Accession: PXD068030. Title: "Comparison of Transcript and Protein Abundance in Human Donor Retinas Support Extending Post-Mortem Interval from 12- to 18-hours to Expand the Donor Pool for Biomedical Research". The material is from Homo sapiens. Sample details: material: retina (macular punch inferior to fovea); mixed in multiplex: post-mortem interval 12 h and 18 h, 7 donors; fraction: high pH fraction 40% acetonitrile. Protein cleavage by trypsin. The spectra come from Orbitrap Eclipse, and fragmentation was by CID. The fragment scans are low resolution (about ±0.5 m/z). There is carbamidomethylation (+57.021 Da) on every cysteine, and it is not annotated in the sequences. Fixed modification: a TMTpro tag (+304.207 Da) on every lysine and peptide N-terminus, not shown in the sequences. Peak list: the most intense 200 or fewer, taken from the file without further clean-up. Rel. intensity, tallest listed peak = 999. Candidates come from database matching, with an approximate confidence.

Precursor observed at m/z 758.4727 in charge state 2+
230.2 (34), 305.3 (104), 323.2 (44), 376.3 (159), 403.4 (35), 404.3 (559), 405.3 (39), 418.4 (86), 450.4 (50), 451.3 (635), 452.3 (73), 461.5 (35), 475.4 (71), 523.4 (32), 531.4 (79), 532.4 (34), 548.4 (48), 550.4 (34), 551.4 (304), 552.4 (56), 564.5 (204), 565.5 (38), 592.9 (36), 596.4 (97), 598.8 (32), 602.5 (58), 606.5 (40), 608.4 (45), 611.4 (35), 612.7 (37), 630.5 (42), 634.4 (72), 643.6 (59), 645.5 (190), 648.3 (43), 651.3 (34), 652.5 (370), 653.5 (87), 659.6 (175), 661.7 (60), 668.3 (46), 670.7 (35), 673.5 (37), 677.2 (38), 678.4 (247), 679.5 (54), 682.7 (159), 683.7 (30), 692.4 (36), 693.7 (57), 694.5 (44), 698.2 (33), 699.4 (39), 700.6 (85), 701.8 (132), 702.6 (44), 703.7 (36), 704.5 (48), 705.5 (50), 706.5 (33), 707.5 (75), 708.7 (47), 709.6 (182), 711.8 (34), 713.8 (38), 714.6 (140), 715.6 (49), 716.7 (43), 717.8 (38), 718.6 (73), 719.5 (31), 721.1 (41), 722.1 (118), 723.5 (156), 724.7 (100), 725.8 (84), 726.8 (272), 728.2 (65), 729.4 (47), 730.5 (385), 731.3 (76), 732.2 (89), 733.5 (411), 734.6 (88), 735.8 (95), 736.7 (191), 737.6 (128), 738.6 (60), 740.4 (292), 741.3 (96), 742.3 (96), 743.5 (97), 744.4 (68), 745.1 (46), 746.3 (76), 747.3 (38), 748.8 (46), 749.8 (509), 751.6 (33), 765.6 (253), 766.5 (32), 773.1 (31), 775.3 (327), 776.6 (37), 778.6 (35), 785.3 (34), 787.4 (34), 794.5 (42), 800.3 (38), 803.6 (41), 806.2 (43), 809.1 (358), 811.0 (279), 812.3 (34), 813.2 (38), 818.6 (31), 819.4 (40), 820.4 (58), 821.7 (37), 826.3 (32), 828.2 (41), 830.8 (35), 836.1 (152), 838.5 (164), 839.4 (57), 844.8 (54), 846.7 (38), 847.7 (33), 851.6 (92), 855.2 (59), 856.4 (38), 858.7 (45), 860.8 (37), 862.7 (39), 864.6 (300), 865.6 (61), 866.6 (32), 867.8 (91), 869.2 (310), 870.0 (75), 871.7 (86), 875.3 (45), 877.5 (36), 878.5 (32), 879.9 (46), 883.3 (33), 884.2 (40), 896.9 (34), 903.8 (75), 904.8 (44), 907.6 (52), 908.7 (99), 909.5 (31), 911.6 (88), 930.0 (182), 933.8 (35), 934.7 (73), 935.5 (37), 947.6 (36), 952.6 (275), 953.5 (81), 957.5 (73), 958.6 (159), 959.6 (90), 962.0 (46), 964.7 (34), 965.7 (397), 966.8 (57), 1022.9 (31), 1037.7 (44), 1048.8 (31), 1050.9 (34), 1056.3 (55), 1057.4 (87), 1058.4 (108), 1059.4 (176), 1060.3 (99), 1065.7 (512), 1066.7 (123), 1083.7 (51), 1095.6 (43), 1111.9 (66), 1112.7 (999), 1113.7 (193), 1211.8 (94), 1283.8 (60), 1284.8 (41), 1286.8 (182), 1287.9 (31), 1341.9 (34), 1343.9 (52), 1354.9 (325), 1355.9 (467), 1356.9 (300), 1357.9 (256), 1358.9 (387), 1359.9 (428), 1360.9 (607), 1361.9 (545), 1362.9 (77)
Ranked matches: {"VFTVSNIK": "99%"}
Molecular formula: C58[13C]14H120N12[15N]4O18 | Theoretical neutral mass: 1514.9318 Da | Error: -0.6 ppm | Bond coverage: 7 of 7 | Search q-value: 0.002 | Measured neutral mass: 1514.931 Da
Matched peaks: 1112.7 = y7, 451.3 = y1, 404.3 = b1, 1065.7 = b7, 749.8 = p-18^2, 733.5 = b4-18, 965.7 = y6, 652.5 = b3, 551.4 = b2, 864.6 = y5, 952.6 = b6, 765.6 = y4, 678.4 = y3, 564.5 = y2, 1113.7 = y7 iso1, 838.5 = b5, 376.3 = a1, 1066.7 = b7 iso1, 734.6 = b4-18 iso1, 653.5 = b3 iso1, 953.5 = b6 iso1, 452.3 = y1 iso1, 634.4 = b3-18, 865.6 = y5 iso1, 966.8 = y6 iso1, 839.4 = b5 iso1, 552.4 = b2 iso1, 679.5 = y3 iso1, 405.3 = b1 iso1, 565.5 = y2 iso1, 947.6 = y6-18, 751.6 = b4, 523.4 = a2, 766.5 = y4 iso1